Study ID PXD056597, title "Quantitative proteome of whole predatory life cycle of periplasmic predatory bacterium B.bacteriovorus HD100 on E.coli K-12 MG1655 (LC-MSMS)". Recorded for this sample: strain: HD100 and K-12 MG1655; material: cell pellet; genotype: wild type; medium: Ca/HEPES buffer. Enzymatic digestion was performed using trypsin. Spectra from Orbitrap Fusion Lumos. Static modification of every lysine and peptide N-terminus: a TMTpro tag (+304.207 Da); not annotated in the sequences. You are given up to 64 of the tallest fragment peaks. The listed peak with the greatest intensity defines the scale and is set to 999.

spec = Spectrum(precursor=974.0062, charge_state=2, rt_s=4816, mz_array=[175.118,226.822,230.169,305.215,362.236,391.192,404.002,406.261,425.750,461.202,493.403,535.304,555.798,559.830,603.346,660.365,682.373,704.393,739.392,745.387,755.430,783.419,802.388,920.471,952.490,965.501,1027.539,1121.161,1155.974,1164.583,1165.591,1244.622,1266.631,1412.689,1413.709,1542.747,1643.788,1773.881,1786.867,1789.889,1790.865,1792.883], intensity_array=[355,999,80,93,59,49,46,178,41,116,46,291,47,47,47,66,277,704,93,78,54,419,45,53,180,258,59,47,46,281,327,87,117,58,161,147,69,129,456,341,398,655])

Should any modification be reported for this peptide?
Nope.

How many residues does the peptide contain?
14 residues in total.

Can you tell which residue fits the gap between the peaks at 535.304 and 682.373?
Peak-to-peak difference 147.069; matches phenylalanine (F), residue mass 147.068.

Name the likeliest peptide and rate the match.
  TEFTPFTDTLVTDR: very strong

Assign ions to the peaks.
- 175.118: y1
- 305.215: intact tag
- 391.192: y3
- 406.261: b1
- 461.202: int(PFTD)
- 535.304: b2
- 603.346: y5
- 682.373: b3
- 704.393: y6
- 783.419: b4
- 802.388: y7-NH3
- 920.471: y8
- 965.501: precursor-NH3²⁺
- 1027.539: b6
- 1164.583: y10
- 1165.591: y10 iso1
- 1412.689: y12

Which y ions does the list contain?
y1, y3, y5, y6, y8, y10 and y12.

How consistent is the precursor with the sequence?
Calculated m/z 974.0052 implies an error of +1.1 ppm.

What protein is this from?
Tryptophan halogenase (prnA, Q6MN71), residues 241 to 254.